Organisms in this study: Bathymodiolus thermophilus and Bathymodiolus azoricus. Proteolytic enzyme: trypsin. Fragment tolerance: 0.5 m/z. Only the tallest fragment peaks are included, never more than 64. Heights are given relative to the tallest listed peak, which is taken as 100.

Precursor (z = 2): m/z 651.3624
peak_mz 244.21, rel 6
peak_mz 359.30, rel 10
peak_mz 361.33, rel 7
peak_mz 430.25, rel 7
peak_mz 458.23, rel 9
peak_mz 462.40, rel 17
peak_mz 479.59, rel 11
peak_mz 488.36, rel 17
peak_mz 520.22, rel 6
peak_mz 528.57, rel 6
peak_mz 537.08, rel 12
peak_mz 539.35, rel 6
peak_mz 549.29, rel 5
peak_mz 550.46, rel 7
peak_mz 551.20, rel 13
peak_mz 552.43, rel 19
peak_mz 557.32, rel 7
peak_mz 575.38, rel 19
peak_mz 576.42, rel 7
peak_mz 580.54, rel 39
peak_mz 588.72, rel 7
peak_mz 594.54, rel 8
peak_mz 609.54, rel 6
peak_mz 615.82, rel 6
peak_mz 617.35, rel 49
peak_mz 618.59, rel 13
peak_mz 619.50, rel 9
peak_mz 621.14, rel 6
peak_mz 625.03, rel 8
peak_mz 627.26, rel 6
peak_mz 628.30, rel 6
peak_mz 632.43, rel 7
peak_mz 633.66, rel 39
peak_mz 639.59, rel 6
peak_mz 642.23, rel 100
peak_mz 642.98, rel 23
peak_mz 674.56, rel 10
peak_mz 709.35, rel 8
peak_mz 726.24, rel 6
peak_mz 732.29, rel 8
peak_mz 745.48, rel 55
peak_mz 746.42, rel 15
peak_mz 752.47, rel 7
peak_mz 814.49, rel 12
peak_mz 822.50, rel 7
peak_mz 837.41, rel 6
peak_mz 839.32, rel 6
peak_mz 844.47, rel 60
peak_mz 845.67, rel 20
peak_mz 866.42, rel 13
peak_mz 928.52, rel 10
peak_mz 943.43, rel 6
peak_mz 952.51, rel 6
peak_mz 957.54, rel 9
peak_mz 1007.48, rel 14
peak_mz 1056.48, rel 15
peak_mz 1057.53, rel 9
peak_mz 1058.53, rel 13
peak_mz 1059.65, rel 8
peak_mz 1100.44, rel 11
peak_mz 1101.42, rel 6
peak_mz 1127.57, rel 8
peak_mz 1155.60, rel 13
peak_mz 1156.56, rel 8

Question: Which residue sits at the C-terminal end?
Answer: Arginine [R].

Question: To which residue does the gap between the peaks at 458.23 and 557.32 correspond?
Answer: The step is 99.09; valine (V) has residue mass 99.07 and matches it.

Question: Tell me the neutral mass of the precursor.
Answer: The neutral mass is 1300.710 Da, from (m/z − 1.00728) × 2.

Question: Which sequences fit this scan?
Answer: AASDIVKEEAIR (prob. 0.90)

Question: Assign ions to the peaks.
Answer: 359.30 is y(3), 488.36 is y(4), 617.35 is y(5), 745.48 is y(6), 844.47 is y(7), 957.54 is y(8), 479.59 is y(8)++, 537.08 is y(9)++, 580.54 is y(10)++, 615.82 is y(11)++, 458.23 is b(5), 557.32 is b(6), 814.49 is b(8), 943.43 is b(9), 1127.57 is b(11), 539.35 is b(6)-H2O, 430.25 is a(5), 642.23 is p-H2O++, 746.42 is y(6) iso1

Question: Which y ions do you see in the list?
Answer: y3, y4, y5, y6, y7, y8, y9, y10 and y11.

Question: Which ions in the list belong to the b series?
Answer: b5, b6, b8, b9 and b11.

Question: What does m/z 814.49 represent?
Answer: The ion b(8) gives the peak at m/z 814.49; it corresponds to the first 8 residues (AASDIVKE), charge 1+.